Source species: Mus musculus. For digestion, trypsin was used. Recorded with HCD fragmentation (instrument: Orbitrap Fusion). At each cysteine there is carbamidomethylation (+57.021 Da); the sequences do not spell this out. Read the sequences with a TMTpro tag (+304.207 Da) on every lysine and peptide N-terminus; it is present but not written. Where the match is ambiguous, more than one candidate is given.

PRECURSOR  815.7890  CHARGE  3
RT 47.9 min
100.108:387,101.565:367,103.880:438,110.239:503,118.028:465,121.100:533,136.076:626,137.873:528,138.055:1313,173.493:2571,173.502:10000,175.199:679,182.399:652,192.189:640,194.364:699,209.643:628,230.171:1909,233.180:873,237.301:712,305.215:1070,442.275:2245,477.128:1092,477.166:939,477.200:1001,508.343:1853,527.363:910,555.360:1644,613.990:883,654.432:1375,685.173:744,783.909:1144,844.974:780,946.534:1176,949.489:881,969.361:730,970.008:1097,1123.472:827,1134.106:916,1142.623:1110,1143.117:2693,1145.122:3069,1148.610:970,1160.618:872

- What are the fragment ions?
  508.343 [y2] | 442.275 [b1] | 555.360 [b2] | 654.432 [b3] | 946.534 [b5] | 527.363 [a2] | 136.076 [immonium Y] | 305.215 [whole tag]

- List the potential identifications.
  HLVYESDQNKDGK
Confidence: firm, 99%
Could also be: n/a

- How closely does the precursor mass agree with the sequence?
  With a calculated m/z of 815.7900, the error comes to -1.2 ppm.

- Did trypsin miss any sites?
  Missed cleavages: 1; C-terminal to K10.